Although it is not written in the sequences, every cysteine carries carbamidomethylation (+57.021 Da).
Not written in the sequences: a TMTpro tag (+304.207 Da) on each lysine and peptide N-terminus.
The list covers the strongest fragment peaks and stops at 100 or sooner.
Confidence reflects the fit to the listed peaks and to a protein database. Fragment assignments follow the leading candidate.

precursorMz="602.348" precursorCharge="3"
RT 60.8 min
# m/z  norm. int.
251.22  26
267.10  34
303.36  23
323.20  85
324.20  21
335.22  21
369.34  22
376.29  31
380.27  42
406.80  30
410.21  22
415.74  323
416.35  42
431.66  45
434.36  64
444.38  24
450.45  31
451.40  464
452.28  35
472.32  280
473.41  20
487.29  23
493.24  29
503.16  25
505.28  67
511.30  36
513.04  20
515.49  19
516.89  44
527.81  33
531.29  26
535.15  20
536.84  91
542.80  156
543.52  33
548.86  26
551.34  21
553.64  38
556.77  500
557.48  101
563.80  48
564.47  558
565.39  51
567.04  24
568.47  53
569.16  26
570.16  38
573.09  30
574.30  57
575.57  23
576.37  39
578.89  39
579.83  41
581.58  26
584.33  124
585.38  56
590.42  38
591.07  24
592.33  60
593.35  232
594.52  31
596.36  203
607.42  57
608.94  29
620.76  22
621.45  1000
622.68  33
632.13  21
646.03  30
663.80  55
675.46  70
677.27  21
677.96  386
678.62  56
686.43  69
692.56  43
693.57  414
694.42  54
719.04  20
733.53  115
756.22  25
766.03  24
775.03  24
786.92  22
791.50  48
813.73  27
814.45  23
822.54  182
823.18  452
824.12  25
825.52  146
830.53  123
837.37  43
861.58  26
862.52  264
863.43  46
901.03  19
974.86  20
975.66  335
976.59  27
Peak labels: {"415.74": "y4++", "451.40": "y1", "452.28": "y1 13C", "472.32": "y5++", "505.28": "b2", "536.84": "y6++", "556.77": "b7++", "564.47": "y2", "565.39": "y2 13C", "596.36": "precursor-H2O+++", "621.45": "b8++", "675.46": "y3-H2O", "677.96": "b9++", "693.57": "y3", "694.42": "y3 13C", "733.53": "b4", "830.53": "y4", "862.52": "b5", "863.43": "b5 13C", "975.66": "b6", "976.59": "b6 13C"}
Call: EAVEELHEIK
Probability: 99%
Formula: C68[13C]14H135N15[15N]4O25; Calculated mass: 1804.0228 Da; Explained intensity: 59%; Bond coverage: 7 of 9; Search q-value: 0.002; Organism: Streptomyces venezuelae; Precursor neutral mass: 1804.022 Da; Order not fixed by the main ion series: E1-A2, V3-E4

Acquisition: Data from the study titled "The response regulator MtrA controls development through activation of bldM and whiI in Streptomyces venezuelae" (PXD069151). Source organism: Streptomyces venezuelae. Sample details: strain: NRRL B-65442; material: mycelium from agar colonies; time: 5 days; mixed channels: wild type and mtrA deletion, each on MYM agar and R2YE agar; genome: NZ_CP018074.1. Cleaved with trypsin. For these measurements the instrument was Orbitrap Eclipse and fragmentation was done by CID. Fragment m/z values are accurate only to about 0.5.